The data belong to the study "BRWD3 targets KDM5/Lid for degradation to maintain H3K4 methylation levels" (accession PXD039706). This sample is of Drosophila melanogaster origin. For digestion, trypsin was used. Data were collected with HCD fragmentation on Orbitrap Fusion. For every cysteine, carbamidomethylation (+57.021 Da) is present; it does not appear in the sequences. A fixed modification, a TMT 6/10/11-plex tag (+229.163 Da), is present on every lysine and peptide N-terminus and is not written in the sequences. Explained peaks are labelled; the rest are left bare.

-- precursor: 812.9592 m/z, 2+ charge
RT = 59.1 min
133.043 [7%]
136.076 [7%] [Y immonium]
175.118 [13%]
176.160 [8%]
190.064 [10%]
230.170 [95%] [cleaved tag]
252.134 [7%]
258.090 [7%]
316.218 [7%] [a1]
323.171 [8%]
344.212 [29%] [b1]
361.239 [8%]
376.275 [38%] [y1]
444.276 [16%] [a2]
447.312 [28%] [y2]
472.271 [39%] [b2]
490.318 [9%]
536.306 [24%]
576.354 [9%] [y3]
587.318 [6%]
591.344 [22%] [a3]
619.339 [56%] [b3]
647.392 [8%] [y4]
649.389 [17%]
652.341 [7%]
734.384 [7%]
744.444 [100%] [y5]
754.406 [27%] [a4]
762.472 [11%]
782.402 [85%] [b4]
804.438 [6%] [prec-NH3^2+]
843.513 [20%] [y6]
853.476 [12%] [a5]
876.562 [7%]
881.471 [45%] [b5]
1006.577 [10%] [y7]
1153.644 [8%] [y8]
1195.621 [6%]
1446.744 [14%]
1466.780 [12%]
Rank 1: NQFYVPAEAK (99%)
Theoretical neutral mass: 1623.9026 Da; Intensity explained: 78%; Cleavages seen: 9 of 9; Organism: Drosophila melanogaster; Order not fixed by the main ion series: none